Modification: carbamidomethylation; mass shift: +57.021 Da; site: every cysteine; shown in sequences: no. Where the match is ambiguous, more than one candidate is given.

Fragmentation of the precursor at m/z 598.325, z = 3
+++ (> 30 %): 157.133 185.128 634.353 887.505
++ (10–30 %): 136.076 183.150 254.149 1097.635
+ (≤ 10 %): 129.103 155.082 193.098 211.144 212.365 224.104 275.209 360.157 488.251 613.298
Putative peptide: AIGYFGSPLPGVPFDKK, probability 0.90
Modifications: none
Theoretical neutral mass: 1791.9560 Da
Bond coverage: 5 of 16
Residues whose order the peaks leave open: A1-I2, G3-S7, P8-L9, P10-V12, P13-D15
Fragment assignments: y2 275.209, y5 634.353, y8 887.505, y10 1097.635, b2 185.128, y1-H2O 129.103, a2 157.133, internal-PG 155.082, internal-PL-CO 183.150, internal-PL 211.144, internal-PGV 254.149, internal-PFD 360.157, internal-PFDK 488.251, internal-PGVPFD 613.298, imm(Y) 136.076

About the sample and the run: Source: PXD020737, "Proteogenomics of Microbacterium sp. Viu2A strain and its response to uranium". Origin (species): Microbacterium sp. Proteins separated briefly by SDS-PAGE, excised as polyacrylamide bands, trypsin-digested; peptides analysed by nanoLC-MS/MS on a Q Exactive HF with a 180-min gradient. Experimental condition: strain: Viu2A. For digestion, trypsin was used. Analysis was carried out on Q Exactive HF.